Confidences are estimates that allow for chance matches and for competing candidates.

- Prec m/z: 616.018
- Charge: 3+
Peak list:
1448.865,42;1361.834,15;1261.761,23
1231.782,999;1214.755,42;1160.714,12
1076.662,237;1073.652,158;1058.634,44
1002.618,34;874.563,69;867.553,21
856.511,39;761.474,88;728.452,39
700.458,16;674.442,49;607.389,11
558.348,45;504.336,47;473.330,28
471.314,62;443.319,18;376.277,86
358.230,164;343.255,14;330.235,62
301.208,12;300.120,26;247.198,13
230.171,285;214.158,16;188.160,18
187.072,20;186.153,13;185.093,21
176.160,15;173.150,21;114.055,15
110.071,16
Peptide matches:
#1 [Acetyl]-AADVSVTHRPPLSPK[TMT6plex], high
Molecular formula: C79[13C]4H137N22[15N]O24
Calculated monoisotopic mass: 1845.0311 Da
Source protein: Ribonucleoprotein PTB-binding 1 (RAVER1, Q8IY67)
Protein positions: 2-16
Protein's organism: Homo sapiens
Peaks accounted for: 376.277 y1 | 473.330 y2 | 867.553 y6 | 1160.714 y8 | 1261.761 y9 | 114.055 b1 | 185.093 b2 | 300.120 b3 | 110.071 immonium H | 230.171 intact tag

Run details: The sample was obtained from Homo sapiens. Experimental condition: strain: iPSC line with NKX2-1 GFP and SFTPC tdTomato reporters; material: iPSC-derived alveolar epithelial type 2 cells; genotype: doxycycline-inducible KRAS G12D in AAVS1; extract: whole proteome; tmt mix: doxycycline vs vehicle. The sample was digested using trypsin. The peptides were measured on Q Exactive HF-X. Note that fragments of known charge are reported as if singly charged.